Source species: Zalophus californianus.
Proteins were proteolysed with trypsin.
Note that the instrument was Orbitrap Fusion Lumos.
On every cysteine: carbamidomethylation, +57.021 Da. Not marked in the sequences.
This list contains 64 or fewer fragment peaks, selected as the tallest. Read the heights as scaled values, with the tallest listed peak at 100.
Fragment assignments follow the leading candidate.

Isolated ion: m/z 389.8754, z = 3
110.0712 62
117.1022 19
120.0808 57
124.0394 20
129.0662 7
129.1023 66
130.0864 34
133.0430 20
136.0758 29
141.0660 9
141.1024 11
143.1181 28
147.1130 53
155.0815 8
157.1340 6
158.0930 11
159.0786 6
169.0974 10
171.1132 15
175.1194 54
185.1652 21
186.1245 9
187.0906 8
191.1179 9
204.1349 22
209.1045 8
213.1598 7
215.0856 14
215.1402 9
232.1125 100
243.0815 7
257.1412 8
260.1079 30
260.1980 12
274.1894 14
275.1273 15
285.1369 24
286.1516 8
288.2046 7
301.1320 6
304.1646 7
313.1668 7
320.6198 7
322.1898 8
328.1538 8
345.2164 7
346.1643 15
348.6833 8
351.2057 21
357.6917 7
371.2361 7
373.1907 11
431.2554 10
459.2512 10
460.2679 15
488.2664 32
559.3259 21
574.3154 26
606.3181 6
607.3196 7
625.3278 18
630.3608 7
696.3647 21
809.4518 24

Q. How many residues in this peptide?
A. 10 amino acid residues.

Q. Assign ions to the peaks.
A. 147.1130 -> y1 +K; 204.1349 -> y2 +G; 351.2057 -> y3 +F; 488.2664 -> y4 +H; 625.3278 -> y5 +H; 313.1668 -> y5 2+; 696.3647 -> y6 +A; 348.6833 -> y6 2+; 809.4518 -> y7 +L; 260.1079 -> b2 +VC; 129.1023 -> y1-H2O; 130.0864 -> y1-NH3; 186.1245 -> y2-H2O; 232.1125 -> a2; 185.1652 -> int(VL-CO); 209.1045 -> int(AH); 213.1598 -> int(VL); 257.1412 -> int(HF-CO); 275.1273 -> int(HH); 285.1369 -> int(HF); 322.1898 -> int(LAH); 346.1643 -> int(AHH); 373.1907 -> int(CVL); 459.2512 -> int(LAHH); 110.0712 -> immonium H; 120.0808 -> immonium F; 133.0430 -> immonium C(cam)

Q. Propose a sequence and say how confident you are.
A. VCVLAHHFGK (prob. 99%)

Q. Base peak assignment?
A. m/z 232.1125 is a2: the first 2 residues (VC), charge 1+, minus CO.

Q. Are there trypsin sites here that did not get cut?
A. No.